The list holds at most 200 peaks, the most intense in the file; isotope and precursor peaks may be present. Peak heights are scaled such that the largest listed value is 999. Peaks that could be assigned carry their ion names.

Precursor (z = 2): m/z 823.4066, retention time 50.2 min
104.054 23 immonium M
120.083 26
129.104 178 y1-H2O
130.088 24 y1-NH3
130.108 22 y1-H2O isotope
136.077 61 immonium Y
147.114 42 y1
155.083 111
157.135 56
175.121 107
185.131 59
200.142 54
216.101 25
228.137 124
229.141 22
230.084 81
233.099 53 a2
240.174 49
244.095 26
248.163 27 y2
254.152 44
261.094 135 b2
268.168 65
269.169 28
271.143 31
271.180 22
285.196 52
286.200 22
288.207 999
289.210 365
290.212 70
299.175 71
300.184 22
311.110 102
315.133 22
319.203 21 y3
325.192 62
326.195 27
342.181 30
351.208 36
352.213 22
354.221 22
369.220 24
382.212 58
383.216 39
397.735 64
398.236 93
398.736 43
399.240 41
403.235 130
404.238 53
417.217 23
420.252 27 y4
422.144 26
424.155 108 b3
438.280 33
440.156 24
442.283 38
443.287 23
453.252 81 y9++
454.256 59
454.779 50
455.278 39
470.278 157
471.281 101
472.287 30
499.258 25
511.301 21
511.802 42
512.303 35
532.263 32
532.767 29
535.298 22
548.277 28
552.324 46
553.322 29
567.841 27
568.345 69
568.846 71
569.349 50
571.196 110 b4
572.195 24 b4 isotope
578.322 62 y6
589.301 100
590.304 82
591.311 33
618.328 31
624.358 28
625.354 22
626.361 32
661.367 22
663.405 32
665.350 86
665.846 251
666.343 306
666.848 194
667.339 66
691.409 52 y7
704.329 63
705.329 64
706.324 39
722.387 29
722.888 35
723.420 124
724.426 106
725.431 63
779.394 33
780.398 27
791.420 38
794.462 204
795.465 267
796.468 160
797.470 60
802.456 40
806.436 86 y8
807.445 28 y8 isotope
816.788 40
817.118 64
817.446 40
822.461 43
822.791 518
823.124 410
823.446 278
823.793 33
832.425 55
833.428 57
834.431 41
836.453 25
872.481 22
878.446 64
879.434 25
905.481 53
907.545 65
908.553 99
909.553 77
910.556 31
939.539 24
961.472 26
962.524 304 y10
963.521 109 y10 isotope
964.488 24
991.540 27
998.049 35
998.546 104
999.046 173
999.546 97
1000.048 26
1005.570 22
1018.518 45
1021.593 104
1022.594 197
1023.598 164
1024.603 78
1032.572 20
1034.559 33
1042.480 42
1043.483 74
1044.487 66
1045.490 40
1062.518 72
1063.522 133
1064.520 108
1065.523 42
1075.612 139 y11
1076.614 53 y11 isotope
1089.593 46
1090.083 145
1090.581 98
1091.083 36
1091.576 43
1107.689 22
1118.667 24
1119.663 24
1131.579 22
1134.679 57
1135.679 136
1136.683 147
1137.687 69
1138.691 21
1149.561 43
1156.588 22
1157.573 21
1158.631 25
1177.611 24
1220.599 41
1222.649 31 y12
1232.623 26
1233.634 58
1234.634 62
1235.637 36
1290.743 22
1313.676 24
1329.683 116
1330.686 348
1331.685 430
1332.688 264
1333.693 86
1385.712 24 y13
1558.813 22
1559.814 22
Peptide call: MEYM(ox)IGVDLGTTATK
Confidence: 90%
Other candidates: -
Modified residues: oxidation on M4
Elemental formula: C70H116N16O25S2
Precursor error: +15.0 ppm
Cleavages seen: 12 of 14
Apparently also in the isolation window: AIDQAMIELDGTENK (2+), giving 185.131 is b2 | 499.258 is b5 | 548.277 is y5 | 1018.518 is y9 | 1149.561 is y10 | 1220.599 is y11

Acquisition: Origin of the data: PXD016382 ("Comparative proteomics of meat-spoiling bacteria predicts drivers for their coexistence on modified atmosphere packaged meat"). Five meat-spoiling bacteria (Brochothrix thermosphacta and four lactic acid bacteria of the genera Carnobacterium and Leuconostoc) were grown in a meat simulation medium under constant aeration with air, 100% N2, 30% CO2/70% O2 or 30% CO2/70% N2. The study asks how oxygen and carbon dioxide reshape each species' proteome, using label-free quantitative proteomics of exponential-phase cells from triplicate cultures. Sample conditions: material: bacterial cells; medium: meat simulation medium; time: exponential growth phase. Proteolysis: trypsin. How were the spectra acquired? On Q Exactive HF-X, using HCD.